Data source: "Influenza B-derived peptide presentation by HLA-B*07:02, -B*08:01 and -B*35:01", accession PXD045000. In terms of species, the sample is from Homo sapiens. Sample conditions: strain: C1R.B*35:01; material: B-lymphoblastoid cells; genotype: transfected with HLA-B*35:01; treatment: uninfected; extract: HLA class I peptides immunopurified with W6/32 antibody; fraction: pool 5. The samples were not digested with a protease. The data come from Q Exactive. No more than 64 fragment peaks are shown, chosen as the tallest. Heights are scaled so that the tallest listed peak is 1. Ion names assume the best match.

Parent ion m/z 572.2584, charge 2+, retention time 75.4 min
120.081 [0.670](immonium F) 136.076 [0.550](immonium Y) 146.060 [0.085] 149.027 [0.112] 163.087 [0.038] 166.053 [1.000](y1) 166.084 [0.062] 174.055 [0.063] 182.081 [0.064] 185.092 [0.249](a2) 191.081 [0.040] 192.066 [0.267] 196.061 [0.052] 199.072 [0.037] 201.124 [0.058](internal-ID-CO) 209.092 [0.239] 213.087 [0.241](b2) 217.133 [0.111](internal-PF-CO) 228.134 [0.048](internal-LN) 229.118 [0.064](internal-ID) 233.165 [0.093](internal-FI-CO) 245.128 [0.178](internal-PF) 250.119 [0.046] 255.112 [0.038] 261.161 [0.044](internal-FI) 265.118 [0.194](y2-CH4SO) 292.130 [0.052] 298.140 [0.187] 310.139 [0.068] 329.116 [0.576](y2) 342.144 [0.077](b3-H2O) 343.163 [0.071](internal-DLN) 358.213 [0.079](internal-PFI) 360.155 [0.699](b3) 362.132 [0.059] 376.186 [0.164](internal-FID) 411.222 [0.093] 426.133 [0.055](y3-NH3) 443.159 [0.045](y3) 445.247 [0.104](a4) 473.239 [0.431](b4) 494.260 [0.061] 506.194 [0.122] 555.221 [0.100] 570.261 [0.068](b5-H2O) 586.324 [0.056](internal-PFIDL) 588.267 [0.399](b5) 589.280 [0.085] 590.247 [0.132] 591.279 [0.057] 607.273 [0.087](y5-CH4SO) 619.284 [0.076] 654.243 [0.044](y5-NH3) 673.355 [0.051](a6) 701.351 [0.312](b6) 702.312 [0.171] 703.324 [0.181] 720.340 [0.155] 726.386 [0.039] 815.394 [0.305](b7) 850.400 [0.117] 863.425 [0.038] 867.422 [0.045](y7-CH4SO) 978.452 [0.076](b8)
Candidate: DPFIDLNYM(+15.99) - near certain, 99%
PTMs: oxidation on M9
Chemical formula: C52H74N10O17S
Monoisotopic mass: 1142.4954 Da
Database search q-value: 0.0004
Taxon: Homo sapiens
Measured neutral mass: 1142.502 Da
Order taken from the database: D1-P2